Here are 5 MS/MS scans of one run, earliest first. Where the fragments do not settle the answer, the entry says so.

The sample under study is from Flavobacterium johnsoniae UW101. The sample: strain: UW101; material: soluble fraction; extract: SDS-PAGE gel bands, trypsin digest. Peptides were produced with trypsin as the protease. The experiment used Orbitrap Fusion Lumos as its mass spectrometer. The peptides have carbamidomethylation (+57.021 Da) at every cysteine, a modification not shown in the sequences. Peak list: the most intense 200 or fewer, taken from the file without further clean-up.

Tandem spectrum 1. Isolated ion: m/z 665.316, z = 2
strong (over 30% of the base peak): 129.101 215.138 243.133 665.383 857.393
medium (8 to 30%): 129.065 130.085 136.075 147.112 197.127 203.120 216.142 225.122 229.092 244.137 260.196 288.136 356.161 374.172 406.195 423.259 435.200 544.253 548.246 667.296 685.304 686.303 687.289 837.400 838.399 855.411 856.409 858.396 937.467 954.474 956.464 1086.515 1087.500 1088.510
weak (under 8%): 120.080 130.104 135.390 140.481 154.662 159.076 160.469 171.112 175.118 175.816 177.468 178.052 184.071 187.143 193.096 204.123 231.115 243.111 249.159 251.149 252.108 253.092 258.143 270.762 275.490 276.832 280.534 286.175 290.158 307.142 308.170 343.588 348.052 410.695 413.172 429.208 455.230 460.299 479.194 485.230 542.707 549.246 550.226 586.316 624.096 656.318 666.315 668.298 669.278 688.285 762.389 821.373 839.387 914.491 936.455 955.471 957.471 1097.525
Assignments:
129.10	y1-H2O
130.09	y1-NH3
130.10	y1-H2O 13C
147.11	y1
171.11	int GI
203.12	int MV-CO
204.12	int MV-CO 13C
215.14	a2
216.14	a2 13C
225.12	b2-H2O
231.12	int MV
243.13	b2
244.14	b2 13C
251.15	int IH
253.09	int HN(+0.98)
288.14	int MVG
307.14	y2
308.17	int GIH
356.16	b3-H2O
374.17	b3
435.20	y3
455.23	b4-H2O
544.25	y9(2+)
550.23	y4
656.32	p-H2O(2+)
687.29	y5
762.39	b7-H2O
857.39	y7
858.40	y7 13C
956.46	y8
957.47	y8 13C
1087.50	y9
1088.51	y9 13C
Best candidate: EIMVGIHN(+0.98)QCK
Estimated probability: 0.98
Chemical formula: C55H92N16O18S2
Theoretical neutral mass: 1328.6217 Da

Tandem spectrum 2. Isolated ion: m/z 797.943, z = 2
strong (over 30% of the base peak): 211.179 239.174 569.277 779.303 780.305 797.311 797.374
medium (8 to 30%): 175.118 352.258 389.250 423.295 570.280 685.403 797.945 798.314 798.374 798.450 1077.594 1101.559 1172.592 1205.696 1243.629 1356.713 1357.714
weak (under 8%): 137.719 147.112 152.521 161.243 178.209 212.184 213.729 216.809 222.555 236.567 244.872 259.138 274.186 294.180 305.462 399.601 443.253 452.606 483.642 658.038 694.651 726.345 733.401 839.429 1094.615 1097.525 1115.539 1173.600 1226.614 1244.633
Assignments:
147.11	y1
211.18	a2
212.18	a2 13C
239.17	b2
352.26	b3
423.30	b4
797.95	p(2+)
798.45	p(2+) 13C
1077.59	b11
1101.56	y10
1172.59	y11
1173.60	y11 13C
1205.70	b12
1226.61	y12-NH3
1243.63	y12
1244.63	y12 13C
1356.71	y13
1357.71	y13 13C
Best candidate: (+26.02)-VLLAAGARPSDKNEK
Estimated probability: 0.80

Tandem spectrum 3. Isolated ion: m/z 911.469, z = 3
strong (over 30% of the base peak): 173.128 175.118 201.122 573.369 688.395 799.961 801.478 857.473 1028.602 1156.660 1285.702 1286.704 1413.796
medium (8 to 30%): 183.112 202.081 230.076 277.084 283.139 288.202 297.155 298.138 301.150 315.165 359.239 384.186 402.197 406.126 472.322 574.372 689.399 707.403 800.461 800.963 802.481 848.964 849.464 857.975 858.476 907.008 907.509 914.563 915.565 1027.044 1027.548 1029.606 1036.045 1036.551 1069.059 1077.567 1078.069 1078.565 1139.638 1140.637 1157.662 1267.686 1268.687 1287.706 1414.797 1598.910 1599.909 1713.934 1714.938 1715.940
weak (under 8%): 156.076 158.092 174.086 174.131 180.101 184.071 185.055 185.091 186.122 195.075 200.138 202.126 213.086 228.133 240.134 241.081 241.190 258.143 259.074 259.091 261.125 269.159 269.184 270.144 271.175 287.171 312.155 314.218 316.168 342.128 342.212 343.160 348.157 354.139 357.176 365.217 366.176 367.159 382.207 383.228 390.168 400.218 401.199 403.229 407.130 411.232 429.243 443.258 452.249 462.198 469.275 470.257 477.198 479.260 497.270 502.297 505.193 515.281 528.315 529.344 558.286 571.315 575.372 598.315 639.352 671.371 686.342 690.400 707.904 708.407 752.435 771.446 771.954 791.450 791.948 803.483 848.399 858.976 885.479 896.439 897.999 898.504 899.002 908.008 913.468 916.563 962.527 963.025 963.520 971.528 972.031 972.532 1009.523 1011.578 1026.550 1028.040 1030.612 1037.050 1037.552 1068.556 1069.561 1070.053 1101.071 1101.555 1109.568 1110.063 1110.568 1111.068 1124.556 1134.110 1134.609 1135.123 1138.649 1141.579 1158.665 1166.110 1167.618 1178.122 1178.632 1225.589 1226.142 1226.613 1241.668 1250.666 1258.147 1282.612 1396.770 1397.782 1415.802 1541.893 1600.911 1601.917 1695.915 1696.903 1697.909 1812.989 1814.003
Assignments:
158.09	y1-NH3
173.13	a2
174.09	int NS-CO
174.13	a2 13C
175.12	y1
183.11	b2-H2O
184.07	int NS-H2O
186.12	int GK
200.14	int LN-CO
201.12	b2
202.08	int NS
202.13	b2 13C
228.13	int LN
240.13	int KE-H2O
241.08	int EE-H2O
258.14	int KE
259.07	int M(+15.99)E-H2O
259.09	int EE
261.13	int LM(+15.99)
271.18	y2-NH3
277.08	int M(+15.99)E
287.17	a3
288.20	y2
297.16	b3-H2O
298.14	b3-NH3
301.15	int N(+0.98)GK
314.22	int GKK
315.17	b3
316.17	b3 13C
342.21	y3-NH3
348.16	int SLM(+15.99)
359.24	y3
384.19	b4-H2O
390.17	int LM(+15.99)E
400.22	int VN(+0.98)GK
401.20	int DTLA
402.20	b4
406.13	int M(+15.99)EE
407.13	int M(+15.99)EE 13C
429.24	int N(+0.98)GKK
443.26	int GKKE
462.20	int NSLM(+15.99)
469.28	int QNLI
472.32	y4
477.20	int SLM(+15.99)E
497.27	b5-H2O
505.19	int M(+15.99)EEV
515.28	b5
573.37	y5
574.37	y5 13C
575.37	y5 13C2
598.32	b6-CH4SO
671.37	y6-NH3
688.40	y6
689.40	y6 13C
690.40	y6 13C2
707.40	y12(2+)
707.90	y12(2+) 13C
708.41	y12(2+) 13C2
771.45	y13(2+)
771.95	y13(2+) 13C
791.45	y14-NH3(2+)
791.95	y14-NH3(2+) 13C
799.96	y14(2+)
800.46	y14(2+) 13C
800.96	y14(2+) 13C2
801.48	y7
802.48	y7 13C
803.48	y7 13C2
848.96	y15-NH3(2+)
849.46	y15-NH3(2+) 13C
857.47	y15(2+)
857.98	y15(2+) 13C
858.48	y15(2+) 13C2
858.98	y15(2+) 13C3
898.00	y16-H2O(2+)
898.50	y16-H2O(2+) 13C
899.00	y16-H2O(2+) 13C2
907.01	y16(2+)
907.51	y16(2+) 13C
908.01	y16(2+) 13C2
914.56	y8
915.57	y8 13C
916.56	y8 13C2
962.53	y17-H2O(2+)
963.03	y17-NH3(2+)
963.52	y17-NH3(2+) 13C
971.53	y17(2+)
972.03	y17(2+) 13C
972.53	y17(2+) 13C2
1011.58	y9-NH3
1027.04	y18-H2O(2+)
1027.55	y18-H2O(2+) 13C
1028.60	y9
1029.61	y9 13C
1030.61	y9 13C2
1036.05	y18(2+)
1036.55	y18(2+) 13C
1037.05	y18(2+) 13C2
1037.55	y18(2+) 13C3
1077.57	y19-CH4SO(2+)
1078.07	y19-CH4SO(2+) 13C
1078.57	y19-CH4SO(2+) 13C2
1109.57	y19(2+)
1110.06	y19(2+) 13C
1110.57	y19(2+) 13C2
1111.07	y19(2+) 13C3
1134.11	y20-CH4SO(2+)
1134.61	y20-CH4SO(2+) 13C
1138.65	y10-H2O
1139.64	y10-NH3
1140.64	y10-NH3 13C
1156.66	y10
1157.66	y10 13C
1158.67	y10 13C2
1166.11	y20(2+)
1267.69	y11-H2O
1268.69	y11-NH3
1285.70	y11
1286.70	y11 13C
1287.71	y11 13C2
1396.77	y12-NH3
1397.78	y12-NH3 13C
1413.80	y12
1414.80	y12 13C
1415.80	y12 13C2
1541.89	y13
1598.91	y14
1599.91	y14 13C
1600.91	y14 13C2
1601.92	y14 13C3
1696.90	y15-NH3
1697.91	y15-NH3 13C
1713.93	y15
1714.94	y15 13C
1715.94	y15 13C2
Best candidate: SLNSLM(+15.99)EEVN(+0.98)GKKEQNLIDTLAIR
Estimated probability: 0.99
Chemical formula: C115H198N32O42S
Theoretical neutral mass: 2731.4062 Da

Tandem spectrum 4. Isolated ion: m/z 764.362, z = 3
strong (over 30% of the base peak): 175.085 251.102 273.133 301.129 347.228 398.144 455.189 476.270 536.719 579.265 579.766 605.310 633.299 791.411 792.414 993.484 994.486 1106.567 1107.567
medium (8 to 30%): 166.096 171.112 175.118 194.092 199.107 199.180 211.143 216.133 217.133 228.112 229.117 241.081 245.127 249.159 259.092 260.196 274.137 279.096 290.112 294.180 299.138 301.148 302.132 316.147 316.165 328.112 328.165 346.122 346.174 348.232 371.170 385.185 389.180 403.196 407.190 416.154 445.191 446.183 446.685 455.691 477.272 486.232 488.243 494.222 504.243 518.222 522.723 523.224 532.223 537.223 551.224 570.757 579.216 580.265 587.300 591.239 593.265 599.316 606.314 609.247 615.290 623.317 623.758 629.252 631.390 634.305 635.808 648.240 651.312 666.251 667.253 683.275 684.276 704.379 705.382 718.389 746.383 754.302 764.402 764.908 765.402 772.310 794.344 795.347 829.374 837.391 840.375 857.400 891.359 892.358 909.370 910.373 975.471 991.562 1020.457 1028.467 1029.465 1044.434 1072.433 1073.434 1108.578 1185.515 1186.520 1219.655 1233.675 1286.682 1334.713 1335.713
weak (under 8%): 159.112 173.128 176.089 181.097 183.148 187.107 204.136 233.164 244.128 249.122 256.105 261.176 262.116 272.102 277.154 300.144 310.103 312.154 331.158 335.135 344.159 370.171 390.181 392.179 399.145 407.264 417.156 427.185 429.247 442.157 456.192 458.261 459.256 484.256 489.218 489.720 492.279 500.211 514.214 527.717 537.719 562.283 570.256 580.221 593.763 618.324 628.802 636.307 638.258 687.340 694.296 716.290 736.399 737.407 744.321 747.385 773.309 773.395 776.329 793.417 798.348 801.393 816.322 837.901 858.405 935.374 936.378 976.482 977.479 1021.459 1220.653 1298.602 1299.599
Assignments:
159.11	int SV-CO
187.11	int SV
216.13	int SK
229.12	int VE
241.08	int EE-H2O
244.13	int KD
249.16	int YI-CO
251.10	int YS
259.09	int EE
260.20	y2
273.13	a2
274.14	a2 13C
277.15	int YI
279.10	int YD
290.11	b4(2+)
301.13	b2
302.13	b2 13C
316.15	int SVE
316.17	int IW(+15.99)
328.11	int EES-H2O
331.16	int SKD
346.12	int EES
347.23	y3
348.23	y3 13C
371.17	int W(+15.99)SV-H2O
385.19	int IW(+15.99)S-H2O
389.18	int W(+15.99)SV
390.18	int W(+15.99)SV 13C
392.18	int DYI
398.14	b3-H2O
399.15	b3-H2O 13C
403.20	int IW(+15.99)S
407.19	int KDY
416.15	b3
417.16	b3 13C
429.25	int IIW(+15.99)
442.16	int YDY
445.19	int SVEE
446.18	b7-H2O(2+)
446.69	b7-H2O(2+) 13C
455.19	b7(2+)
455.69	b7(2+) 13C
456.19	b7(2+) 13C2
458.26	y4-H2O
476.27	y4
477.27	y4 13C
488.24	y8-H2O(2+)
494.22	int DYSK
518.22	int W(+15.99)SVE
527.72	b8-H2O(2+)
536.72	b8(2+)
537.22	b8(2+) 13C
551.22	a4
579.22	b4
580.22	b4 13C
587.30	y5-H2O
593.27	b9(2+)
593.76	b9(2+) 13C
605.31	y5
606.31	y5 13C
638.26	a5
648.24	b5-H2O
666.25	b5
667.25	b5 13C
704.38	y6
705.38	y6 13C
773.40	y7-H2O
776.33	b6-H2O
791.41	y7
792.41	y7 13C
793.42	y7 13C2
794.34	b6
795.35	b6 13C
891.36	b7-H2O
892.36	b7-H2O 13C
909.37	b7
910.37	b7 13C
975.47	y8-H2O
976.48	y8-H2O 13C
977.48	y8-H2O 13C2
993.48	y8
994.49	y8 13C
1044.43	a8
1072.43	b8
1073.43	b8 13C
1106.57	y9
1107.57	y9 13C
1108.58	y9 13C2
1185.52	b9
1186.52	b9 13C
1219.66	y10
1220.65	y10 13C
1298.60	b10
1299.60	b10 13C
Best candidate: HYDYSKDYIIW(+15.99)SVEESLK
Estimated probability: 0.90
Chemical formula: C106H151N23O34
Theoretical neutral mass: 2290.0794 Da

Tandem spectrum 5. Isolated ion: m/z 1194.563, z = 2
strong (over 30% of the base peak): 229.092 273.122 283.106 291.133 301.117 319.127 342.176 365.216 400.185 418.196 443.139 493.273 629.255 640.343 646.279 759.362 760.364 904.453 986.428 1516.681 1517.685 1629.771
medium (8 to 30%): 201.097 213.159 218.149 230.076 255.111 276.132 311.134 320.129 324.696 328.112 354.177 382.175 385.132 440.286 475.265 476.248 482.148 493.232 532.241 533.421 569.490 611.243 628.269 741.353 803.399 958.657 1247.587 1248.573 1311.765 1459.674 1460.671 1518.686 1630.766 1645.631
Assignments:
201.10	int NN-CO
218.15	y2
229.09	int NN
276.13	int FQ
291.13	a2
301.12	b2-H2O
319.13	b2
320.13	b2 13C
328.11	int PDD
342.18	int NNI
365.22	y3
385.13	int GPDD
400.19	b3-H2O
418.20	b3
443.14	int PDDD
475.27	y4-H2O
476.25	y4-NH3
493.27	y4
532.24	b4
628.27	b5-H2O
629.26	b5-NH3
640.34	y5
646.28	b5
741.35	b6-H2O
759.36	b6
760.36	b6 13C
803.40	y6
904.45	y7
1247.59	y10
1459.67	y12
1460.67	y12 13C
1516.68	y13
1517.69	y13 13C
1518.69	y13 13C2
1629.77	y14
1630.77	y14 13C
Best candidate: (+42.01)-EFVNNILGPDDDITYFQFAK
Estimated probability: 0.85
Chemical formula: C111H158N24O35
Theoretical neutral mass: 2387.1321 Da